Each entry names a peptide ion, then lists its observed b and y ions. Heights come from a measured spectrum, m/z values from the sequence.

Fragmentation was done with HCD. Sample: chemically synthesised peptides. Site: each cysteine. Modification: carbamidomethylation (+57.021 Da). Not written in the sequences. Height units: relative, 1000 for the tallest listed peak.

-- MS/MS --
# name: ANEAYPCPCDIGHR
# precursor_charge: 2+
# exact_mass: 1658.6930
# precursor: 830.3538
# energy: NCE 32
| mass | Rel. Int. | ion |
| ----- | ----- | ----- |
| 175.119 | 60 | y1 |
| 186.087 | 170 | b2 |
| 312.178 | 10 | y2 |
| 315.130 | 250 | b3 |
| 369.199 | 50 | y3 |
| 386.167 | 190 | b4 |
| 427.701 | 30 | y7++ |
| 482.283 | 130 | y4 |
| 507.716 | 30 | y8++ |
| 549.230 | 30 | b5 |
| 556.242 | 130 | y9++ |
| 597.310 | 20 | y5 |
| 637.774 | 80 | y10++ |
| 854.394 | 260 | y7 |
| 1014.424 | 60 | y8 |
| 1111.477 | 1000 | y9 |
| 1274.541 | 120 | y10 |
| 1345.578 | 40 | y11 |

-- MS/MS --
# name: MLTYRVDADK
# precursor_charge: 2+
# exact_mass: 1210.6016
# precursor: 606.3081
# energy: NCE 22
| mass | Rel. Int. | ion |
| ----- | ----- | ----- |
| 147.113 | 690 | y1 |
| 245.132 | 370 | b2 |
| 262.140 | 210 | y2 |
| 333.177 | 1000 | y3 |
| 346.180 | 90 | b3 |
| 448.204 | 90 | y4 |
| 484.246 | 360 | y8++ |
| 533.255 | 60 | b9++ |
| 540.788 | 250 | y9++ |
| 547.272 | 70 | y5 |
| 665.344 | 70 | b5 |
| 703.373 | 80 | y6 |
| 764.412 | 70 | b6 |
| 866.437 | 120 | y7 |
| 879.439 | 880 | b7 |
| 950.476 | 220 | b8 |
| 967.484 | 620 | y8 |
| 1065.503 | 750 | b9 |
| 1080.568 | 100 | y9 |

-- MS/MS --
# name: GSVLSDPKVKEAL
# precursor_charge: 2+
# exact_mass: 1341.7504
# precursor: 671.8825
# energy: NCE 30
| mass | Rel. Int. | ion |
| ----- | ----- | ----- |
| 132.102 | 121 | y1 |
| 145.061 | 69 | b2 |
| 203.139 | 172 | y2 |
| 244.129 | 776 | b3 |
| 332.182 | 34 | y3 |
| 357.213 | 396 | b4 |
| 392.750 | 121 | y7++ |
| 444.245 | 103 | b5 |
| 450.263 | 17 | y8++ |
| 460.277 | 224 | y4 |
| 493.779 | 121 | y9++ |
| 550.322 | 448 | y10++ |
| 559.272 | 86 | b6 |
| 570.817 | 190 | b11++ |
| 599.856 | 207 | y11++ |
| 606.335 | 241 | b12++ |
| 687.440 | 34 | y6 |
| 784.493 | 1000 | y7 |
| 883.488 | 155 | b9 |
| 899.520 | 121 | y8 |
| 986.552 | 517 | y9 |
| 1011.583 | 103 | b10 |
| 1099.636 | 259 | y10 |

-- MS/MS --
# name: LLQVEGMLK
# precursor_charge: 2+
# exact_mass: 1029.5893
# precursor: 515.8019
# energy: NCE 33
| mass | Rel. Int. | ion |
| ----- | ----- | ----- |
| 147.113 | 640 | y1 |
| 227.175 | 430 | b2 |
| 260.197 | 410 | y2 |
| 355.234 | 110 | b3 |
| 391.237 | 70 | y3 |
| 448.259 | 410 | y4 |
| 459.260 | 40 | y8++ |
| 577.301 | 460 | y5 |
| 676.370 | 740 | y6 |
| 804.428 | 1000 | y7 |
| 917.512 | 310 | y8 |

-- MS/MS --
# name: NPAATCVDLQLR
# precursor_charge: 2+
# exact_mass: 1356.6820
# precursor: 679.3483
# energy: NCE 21
| mass | Rel. Int. | ion |
| ----- | ----- | ----- |
| 175.119 | 114 | y1 |
| 212.103 | 432 | b2 |
| 283.140 | 364 | b3 |
| 288.203 | 227 | y2 |
| 354.177 | 591 | b4 |
| 416.262 | 68 | y3 |
| 455.225 | 182 | b5 |
| 502.763 | 91 | y8++ |
| 529.346 | 114 | y4 |
| 573.800 | 91 | y10++ |
| 622.327 | 773 | y11++ |
| 644.373 | 386 | y5 |
| 714.324 | 91 | b7 |
| 743.441 | 318 | y6 |
| 903.472 | 523 | y7 |
| 1004.519 | 1000 | y8 |
| 1070.494 | 68 | b10 |
| 1075.556 | 841 | y9 |
| 1146.594 | 114 | y10 |

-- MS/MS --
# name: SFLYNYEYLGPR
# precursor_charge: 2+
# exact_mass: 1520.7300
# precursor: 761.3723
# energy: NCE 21
| mass | Rel. Int. | ion |
| ----- | ----- | ----- |
| 175.119 | 10 | y1 |
| 235.108 | 840 | b2 |
| 272.172 | 180 | y2 |
| 329.193 | 780 | y3 |
| 348.192 | 1000 | b3 |
| 442.277 | 220 | y4 |
| 506.248 | 20 | y8++ |
| 511.255 | 240 | b4 |
| 587.780 | 140 | y9++ |
| 605.341 | 370 | y5 |
| 625.298 | 150 | b5 |
| 644.322 | 650 | y10++ |
| 717.856 | 40 | y11++ |
| 734.383 | 590 | y6 |
| 788.361 | 110 | b6 |
| 897.446 | 510 | y7 |
| 917.404 | 70 | b7 |
| 1011.489 | 840 | y8 |
| 1080.467 | 50 | b8 |
| 1174.553 | 820 | y9 |
| 1193.551 | 100 | b9 |
| 1250.573 | 30 | b10 |
| 1287.637 | 240 | y10 |

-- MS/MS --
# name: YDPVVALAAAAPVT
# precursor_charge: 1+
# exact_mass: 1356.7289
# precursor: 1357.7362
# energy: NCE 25
| mass | Rel. Int. | ion |
| ----- | ----- | ----- |
| 316.187 | 30 | y3 |
| 574.287 | 40 | b5 |
| 600.335 | 20 | y7 |
| 645.324 | 80 | b6 |
| 713.419 | 20 | y8 |
| 758.408 | 150 | b7 |
| 829.445 | 320 | b8 |
| 900.483 | 490 | b9 |
| 971.520 | 820 | b10 |
| 1042.557 | 1000 | b11 |
| 1139.609 | 10 | b12 |
| 1238.678 | 20 | b13 |

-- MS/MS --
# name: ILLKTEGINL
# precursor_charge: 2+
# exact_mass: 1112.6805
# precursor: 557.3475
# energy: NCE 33
| mass | Rel. Int. | ion |
| ----- | ----- | ----- |
| 132.102 | 320 | y1 |
| 227.175 | 1000 | b2 |
| 246.145 | 660 | y2 |
| 340.259 | 130 | b3 |
| 378.237 | 20 | b7++ |
| 468.354 | 80 | b4 |
| 491.800 | 20 | b9++ |
| 545.293 | 40 | y5 |
| 569.402 | 110 | b5 |
| 646.341 | 50 | y6 |
| 698.445 | 110 | b6 |
| 755.466 | 580 | b7 |
| 774.436 | 240 | y7 |
| 868.550 | 400 | b8 |
| 887.520 | 630 | y8 |
| 982.593 | 140 | b9 |
| 1000.604 | 150 | y9 |

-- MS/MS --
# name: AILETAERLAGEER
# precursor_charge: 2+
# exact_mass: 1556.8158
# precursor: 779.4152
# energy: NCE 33
| mass | Rel. Int. | ion |
| ----- | ----- | ----- |
| 175.119 | 10 | y1 |
| 185.128 | 130 | b2 |
| 298.213 | 40 | b3 |
| 304.162 | 30 | y2 |
| 415.728 | 10 | y7++ |
| 427.255 | 10 | b4 |
| 561.263 | 50 | y5 |
| 566.291 | 110 | y10++ |
| 630.813 | 20 | y11++ |
| 687.355 | 30 | y12++ |
| 743.897 | 1000 | y13++ |
| 997.568 | 40 | b9 |

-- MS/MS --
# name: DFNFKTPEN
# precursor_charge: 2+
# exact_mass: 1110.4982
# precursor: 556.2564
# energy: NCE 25
| mass | Rel. Int. | ion |
| ----- | ----- | ----- |
| 133.061 | 947 | y1 |
| 263.103 | 790 | b2 |
| 359.156 | 605 | y3 |
| 377.146 | 500 | b3 |
| 425.209 | 237 | y7++ |
| 425.708 | 79 | b7++ |
| 460.204 | 290 | y4 |
| 490.230 | 53 | b8++ |
| 498.743 | 53 | y8++ |
| 524.214 | 158 | b4 |
| 588.299 | 790 | y5 |
| 652.309 | 53 | b5 |
| 735.367 | 763 | y6 |
| 753.357 | 263 | b6 |
| 849.410 | 1000 | y7 |
| 850.409 | 316 | b7 |
| 979.452 | 342 | b8 |